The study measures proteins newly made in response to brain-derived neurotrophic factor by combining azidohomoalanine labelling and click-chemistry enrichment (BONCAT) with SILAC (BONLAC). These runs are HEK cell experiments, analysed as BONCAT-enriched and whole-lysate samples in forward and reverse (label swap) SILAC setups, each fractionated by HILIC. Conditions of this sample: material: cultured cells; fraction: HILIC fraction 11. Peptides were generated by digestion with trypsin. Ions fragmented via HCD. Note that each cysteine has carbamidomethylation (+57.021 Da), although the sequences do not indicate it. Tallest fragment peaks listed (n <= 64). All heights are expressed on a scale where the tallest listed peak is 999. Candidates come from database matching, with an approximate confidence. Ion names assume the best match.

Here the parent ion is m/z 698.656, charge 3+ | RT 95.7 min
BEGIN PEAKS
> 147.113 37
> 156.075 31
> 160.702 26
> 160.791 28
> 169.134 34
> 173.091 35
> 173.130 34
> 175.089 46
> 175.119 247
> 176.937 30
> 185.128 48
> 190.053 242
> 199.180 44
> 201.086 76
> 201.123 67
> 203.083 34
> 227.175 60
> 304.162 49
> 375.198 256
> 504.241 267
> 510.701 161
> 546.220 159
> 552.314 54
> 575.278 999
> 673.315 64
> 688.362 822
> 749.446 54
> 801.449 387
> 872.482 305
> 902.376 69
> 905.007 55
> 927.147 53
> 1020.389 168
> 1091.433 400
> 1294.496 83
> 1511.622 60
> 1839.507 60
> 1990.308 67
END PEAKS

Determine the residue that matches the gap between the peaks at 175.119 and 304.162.
The match is glutamate (E): gap 129.043, residue mass 129.043.

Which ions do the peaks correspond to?
575.278,y5
688.362,y6
1091.433,b10
801.449,y7
872.482,y8
504.241,y4
375.198,y3
175.119,y1
190.053,b1
1020.389,b9
510.701,b9²⁺
546.220,b10²⁺
201.086,internal-EA
227.175,internal-LL
304.162,y2
185.128,internal-AL
175.089,internal-AM-CO
199.180,internal-LL-CO
173.091,internal-EA-CO
203.083,internal-AM

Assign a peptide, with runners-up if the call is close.
  [Acetyl]-M[Oxidation]DNSGKEAEAMALLAEAER | 0.99

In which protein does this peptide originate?
Alpha-soluble NSF attachment protein (NAPA, P54920), residues 1 to 19.

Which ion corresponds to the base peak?
m/z: 575.278 | Ion: y5 | Description: the last 5 residues (AEAER), charge 1+